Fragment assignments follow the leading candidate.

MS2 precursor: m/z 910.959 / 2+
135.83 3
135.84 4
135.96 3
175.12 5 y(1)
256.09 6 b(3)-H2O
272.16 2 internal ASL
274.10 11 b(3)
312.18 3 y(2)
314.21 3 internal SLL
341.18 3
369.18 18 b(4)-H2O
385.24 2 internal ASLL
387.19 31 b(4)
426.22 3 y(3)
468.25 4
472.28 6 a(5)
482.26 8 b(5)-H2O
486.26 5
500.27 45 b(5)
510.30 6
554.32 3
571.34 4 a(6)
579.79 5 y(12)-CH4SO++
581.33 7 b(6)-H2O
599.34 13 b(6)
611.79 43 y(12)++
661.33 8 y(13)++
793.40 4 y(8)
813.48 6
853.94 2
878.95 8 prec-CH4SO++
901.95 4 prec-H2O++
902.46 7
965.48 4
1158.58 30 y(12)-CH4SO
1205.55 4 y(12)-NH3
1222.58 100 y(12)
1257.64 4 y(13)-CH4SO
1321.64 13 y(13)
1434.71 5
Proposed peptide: DASLLVPANM(+15.99)GGGPVNHR
Conf.: very likely
Modified residues: oxidation on M10
Chemical formula: C76H125N25O25S
Matched intensity: 88%
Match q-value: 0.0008
Source protein: Pat-12 (WBGene00107396, A0A2A6C955)
Protein positions: 1644-1661
Protein's organism: Pristionchus pacificus
Neutral mass: 1819.903 Da
Order taken from the database: D1-S3, P7-M10, G11-V15

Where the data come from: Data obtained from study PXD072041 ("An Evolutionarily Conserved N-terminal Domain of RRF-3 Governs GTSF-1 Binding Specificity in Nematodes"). Species in the dataset: Caenorhabditis briggsae and Pristionchus pacificus. Conditions of this sample: material: whole animals (gravid adults); genotype: wild type; treatment: IgG control (rabbit IgG); time: adult; extract: immunoprecipitation. The digestion used trypsin. Spectra were acquired by HCD fragmentation; the instrument was Q Exactive Plus.